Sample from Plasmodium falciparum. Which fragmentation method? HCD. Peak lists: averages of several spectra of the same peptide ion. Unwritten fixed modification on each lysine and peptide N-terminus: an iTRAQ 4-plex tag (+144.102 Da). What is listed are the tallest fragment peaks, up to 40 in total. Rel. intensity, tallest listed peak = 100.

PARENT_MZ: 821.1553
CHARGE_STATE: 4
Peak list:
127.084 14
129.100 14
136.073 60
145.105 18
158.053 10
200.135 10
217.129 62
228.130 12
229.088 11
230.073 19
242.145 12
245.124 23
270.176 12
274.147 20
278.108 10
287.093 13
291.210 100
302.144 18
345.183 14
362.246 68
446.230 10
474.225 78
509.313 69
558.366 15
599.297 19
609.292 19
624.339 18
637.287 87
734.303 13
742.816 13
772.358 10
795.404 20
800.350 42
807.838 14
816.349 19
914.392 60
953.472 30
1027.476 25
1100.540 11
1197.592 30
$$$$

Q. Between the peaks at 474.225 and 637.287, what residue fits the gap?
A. It works out to 163.062, which fits tyrosine (Y) (residue mass 163.063).

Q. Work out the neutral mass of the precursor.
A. Computed: 3280.592 Da. Method: (m/z − 1.00728) × 4.

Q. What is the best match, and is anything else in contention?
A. EAEYYNINDNNFAIGVIPFGTGNDFAK
Match confidence: 0.99
Runners-up: -

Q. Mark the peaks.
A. 291.210: y1, 362.246: y2, 509.313: y3, 624.339: y4, 795.404: y6, 953.472: y8, 1100.540: y9, 1197.592: y10, 599.297: y10 2+, 274.147: b1, 345.183: b2, 474.225: b3, 637.287: b4, 800.350: b5, 914.392: b6, 1027.476: b7, 446.230: a3, 609.292: a4, 772.358: a5, 200.135: int(NI-CO), 217.129: int(PF-CO), 228.130: int(NI), 229.088: int(NN), 230.073: int(ND), 242.145: int(AIG), 245.124: int(PF), 270.176: int(IGV), 278.108: int(YN), 287.093: int(GND), 302.144: int(PFG), 136.073: imm. Y, 145.105: cleaved tag

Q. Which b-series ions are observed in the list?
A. b1, b2, b3, b4, b5, b6 and b7.

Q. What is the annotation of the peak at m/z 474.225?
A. m/z 474.225 is assigned as b3, that is, the first 3 residues (EAE), charge 1+.